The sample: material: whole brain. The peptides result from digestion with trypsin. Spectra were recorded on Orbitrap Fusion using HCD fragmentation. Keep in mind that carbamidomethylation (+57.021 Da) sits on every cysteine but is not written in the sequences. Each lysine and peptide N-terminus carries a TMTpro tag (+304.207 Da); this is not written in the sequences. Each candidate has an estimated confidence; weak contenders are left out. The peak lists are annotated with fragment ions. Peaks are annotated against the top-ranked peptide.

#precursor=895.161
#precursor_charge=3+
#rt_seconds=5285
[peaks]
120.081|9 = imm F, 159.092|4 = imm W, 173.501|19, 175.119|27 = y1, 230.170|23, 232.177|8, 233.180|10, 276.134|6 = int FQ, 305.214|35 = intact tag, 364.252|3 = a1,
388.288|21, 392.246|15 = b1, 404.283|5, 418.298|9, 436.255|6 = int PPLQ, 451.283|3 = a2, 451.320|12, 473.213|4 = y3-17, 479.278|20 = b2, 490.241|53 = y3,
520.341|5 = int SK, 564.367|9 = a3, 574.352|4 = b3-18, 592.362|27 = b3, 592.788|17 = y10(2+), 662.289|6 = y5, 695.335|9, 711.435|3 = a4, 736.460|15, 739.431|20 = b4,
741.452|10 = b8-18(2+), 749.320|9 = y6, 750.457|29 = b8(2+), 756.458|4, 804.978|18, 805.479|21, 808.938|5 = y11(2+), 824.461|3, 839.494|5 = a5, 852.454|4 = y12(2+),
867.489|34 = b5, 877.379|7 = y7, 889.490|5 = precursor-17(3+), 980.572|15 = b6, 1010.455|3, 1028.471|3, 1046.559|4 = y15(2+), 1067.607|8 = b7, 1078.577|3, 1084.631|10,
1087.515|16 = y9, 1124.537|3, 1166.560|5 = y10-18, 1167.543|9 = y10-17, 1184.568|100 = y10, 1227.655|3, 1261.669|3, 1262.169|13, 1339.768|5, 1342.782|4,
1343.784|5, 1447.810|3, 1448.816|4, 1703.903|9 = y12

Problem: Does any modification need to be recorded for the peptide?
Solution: No, none.

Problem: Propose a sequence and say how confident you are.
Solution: SSIFQISKPPLQSGDWER (99%)